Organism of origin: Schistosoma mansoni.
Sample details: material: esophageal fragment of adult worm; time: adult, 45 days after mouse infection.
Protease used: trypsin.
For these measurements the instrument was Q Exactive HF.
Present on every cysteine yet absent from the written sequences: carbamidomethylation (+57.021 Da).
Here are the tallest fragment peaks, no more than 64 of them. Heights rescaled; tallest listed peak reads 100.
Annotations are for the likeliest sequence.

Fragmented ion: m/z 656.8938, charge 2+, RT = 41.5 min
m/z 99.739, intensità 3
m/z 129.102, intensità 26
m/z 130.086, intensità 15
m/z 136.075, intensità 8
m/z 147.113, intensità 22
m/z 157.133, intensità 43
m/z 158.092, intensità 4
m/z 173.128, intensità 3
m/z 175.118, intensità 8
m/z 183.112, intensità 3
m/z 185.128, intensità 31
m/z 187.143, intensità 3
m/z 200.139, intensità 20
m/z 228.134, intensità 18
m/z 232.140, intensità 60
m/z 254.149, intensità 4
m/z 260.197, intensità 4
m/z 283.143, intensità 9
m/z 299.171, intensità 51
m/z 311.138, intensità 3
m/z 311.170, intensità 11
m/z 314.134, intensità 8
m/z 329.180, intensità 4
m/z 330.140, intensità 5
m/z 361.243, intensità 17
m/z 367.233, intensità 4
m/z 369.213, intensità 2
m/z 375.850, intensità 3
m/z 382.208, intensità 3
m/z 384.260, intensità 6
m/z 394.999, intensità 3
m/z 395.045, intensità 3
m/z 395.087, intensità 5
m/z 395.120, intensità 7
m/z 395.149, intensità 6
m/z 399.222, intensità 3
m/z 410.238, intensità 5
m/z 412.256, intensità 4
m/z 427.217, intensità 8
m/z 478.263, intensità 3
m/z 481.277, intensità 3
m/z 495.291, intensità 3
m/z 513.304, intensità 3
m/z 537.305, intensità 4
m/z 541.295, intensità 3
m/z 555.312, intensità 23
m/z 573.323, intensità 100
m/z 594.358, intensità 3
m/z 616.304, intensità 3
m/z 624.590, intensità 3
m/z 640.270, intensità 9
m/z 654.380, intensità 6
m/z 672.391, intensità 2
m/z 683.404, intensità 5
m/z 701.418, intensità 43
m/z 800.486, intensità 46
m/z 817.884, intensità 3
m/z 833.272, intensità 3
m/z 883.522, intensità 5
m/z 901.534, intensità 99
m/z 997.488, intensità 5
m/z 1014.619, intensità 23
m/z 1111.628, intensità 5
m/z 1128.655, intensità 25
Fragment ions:
* 129.10 = y1-H2O+
* 130.09 = y1-NH3+
* 147.11 = y1+
* 157.13 = a2+
* 185.13 = b2+
* 200.14 = internal LN-CO
* 228.13 = internal LN
* 260.20 = y2+
* 299.17 = b3+
* 311.17 = internal NLT-H2O
* 314.13 = internal PDT
* 329.18 = internal NLT
* 361.24 = y3+
* 384.26 = a4+
* 412.26 = b4+
* 427.22 = internal PDTL
* 495.29 = b5-H2O+
* 513.30 = b5+
* 555.31 = y5-H2O+
* 573.32 = y5+
* 594.36 = b6-H2O+
* 683.40 = y6-H2O+
* 701.42 = y6+
* 800.49 = y7+
* 883.52 = y8-H2O+
* 901.53 = y8+
* 1014.62 = y9+
* 1111.63 = y10-NH3+
* 1128.66 = y10+
Leading candidate: ALNLTVKPDTLK
ID confidence: near certain
Calculated monoisotopic mass: 1311.7762 Da; Precursor error: -2.4 ppm; Intensity explained: 77%; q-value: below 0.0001; Order taken from the database: A1-L2, P8-D9